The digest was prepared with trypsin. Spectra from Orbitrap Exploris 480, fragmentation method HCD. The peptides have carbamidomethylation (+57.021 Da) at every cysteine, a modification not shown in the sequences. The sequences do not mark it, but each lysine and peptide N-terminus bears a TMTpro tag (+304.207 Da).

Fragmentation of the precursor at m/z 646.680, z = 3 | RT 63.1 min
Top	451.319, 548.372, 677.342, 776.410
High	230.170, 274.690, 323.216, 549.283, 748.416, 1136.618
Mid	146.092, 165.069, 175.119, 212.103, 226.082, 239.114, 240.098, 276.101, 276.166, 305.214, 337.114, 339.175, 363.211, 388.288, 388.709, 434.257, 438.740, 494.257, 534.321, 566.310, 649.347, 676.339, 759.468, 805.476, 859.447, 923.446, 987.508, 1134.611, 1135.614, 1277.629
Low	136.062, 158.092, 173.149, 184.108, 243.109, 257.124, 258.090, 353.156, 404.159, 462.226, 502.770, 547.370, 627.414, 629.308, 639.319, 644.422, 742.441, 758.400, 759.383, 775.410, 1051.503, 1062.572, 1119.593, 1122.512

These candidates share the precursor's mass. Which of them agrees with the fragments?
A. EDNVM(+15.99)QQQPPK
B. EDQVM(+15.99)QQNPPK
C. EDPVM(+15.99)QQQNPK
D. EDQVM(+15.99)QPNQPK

B, peptide EDQVM(+15.99)QQNPPK. The b and y ions that match come to 6 for A, 11 for B, 5 for C and 9 for D.

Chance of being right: 0.99
Annotated peaks:
184.108  int NP-CO
212.103  int NP
243.109  int QN
257.124  int QQ
274.690  y2 2+
276.101  int M(+15.99)Q
305.214  cleaved tag
323.216  y3 2+
404.159  int M(+15.99)QQ
434.257  b1
451.319  y1
548.372  y2
549.283  b2
627.414  y3-H2O
649.347  a3
677.342  b3
742.441  y4-NH3
748.416  a4
758.400  b4-H2O
759.383  b4-NH3
759.468  y4
776.410  b4
859.447  b5-CH4SO
923.446  b5
987.508  b6-CH4SO
1051.503  b6